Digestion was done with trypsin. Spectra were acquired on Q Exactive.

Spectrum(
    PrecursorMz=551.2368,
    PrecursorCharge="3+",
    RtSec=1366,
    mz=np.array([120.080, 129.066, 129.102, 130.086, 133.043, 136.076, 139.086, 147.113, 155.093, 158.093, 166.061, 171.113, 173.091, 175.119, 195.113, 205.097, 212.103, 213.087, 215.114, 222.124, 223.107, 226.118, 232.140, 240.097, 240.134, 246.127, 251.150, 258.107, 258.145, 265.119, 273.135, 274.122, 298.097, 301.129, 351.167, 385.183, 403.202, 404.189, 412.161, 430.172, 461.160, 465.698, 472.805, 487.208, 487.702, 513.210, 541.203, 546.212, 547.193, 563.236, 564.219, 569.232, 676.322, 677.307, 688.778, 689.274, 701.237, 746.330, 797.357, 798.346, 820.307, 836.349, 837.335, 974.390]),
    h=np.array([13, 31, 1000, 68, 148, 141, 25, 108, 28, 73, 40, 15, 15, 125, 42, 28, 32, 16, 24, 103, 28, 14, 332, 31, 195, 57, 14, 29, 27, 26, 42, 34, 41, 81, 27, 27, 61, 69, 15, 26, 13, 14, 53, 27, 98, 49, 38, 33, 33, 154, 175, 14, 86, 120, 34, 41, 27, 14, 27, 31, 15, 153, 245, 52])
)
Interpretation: EKQEYHC(cam)IC(cam)GN(deam)GR
ID confidence: 98%
Could also be: none
Modified residues: carbamidomethylation on C7, carbamidomethylation on C9 and deamidation on N11; Formula: C66H102N22O24S2; Calculated monoisotopic mass: 1650.6879 Da; Error: +0.4 ppm; Explained intensity: 43%; Bonds covered: 9 of 12; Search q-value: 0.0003; Observed mass: 1650.689 Da; Order taken from the database: E1-K2, Q3-E4, G10-N11
Assigned peaks: {"175.119": "y1 +R", "232.140": "y2 +G", "404.189": "y4 +GN(deam)", "564.219": "y5 +C(cam)", "677.307": "y6 +I", "837.335": "y7 +C(cam)", "974.390": "y8 +H", "487.702": "y8++", "569.232": "y9++ +Y", "258.145": "b2 +EK", "158.093": "y1-NH3", "215.114": "y2-NH3", "547.193": "y5-NH3", "820.307": "y7-NH3", "688.778": "y11-H2O++", "689.274": "y11-NH3++", "240.134": "b2-H2O", "797.357": "b6-H2O", "798.346": "b6-NH3", "412.161": "int EYH-H2O", "430.172": "int EYH", "461.160": "int YHC(cam)", "133.043": "immonium C(cam)", "136.076": "immonium Y"}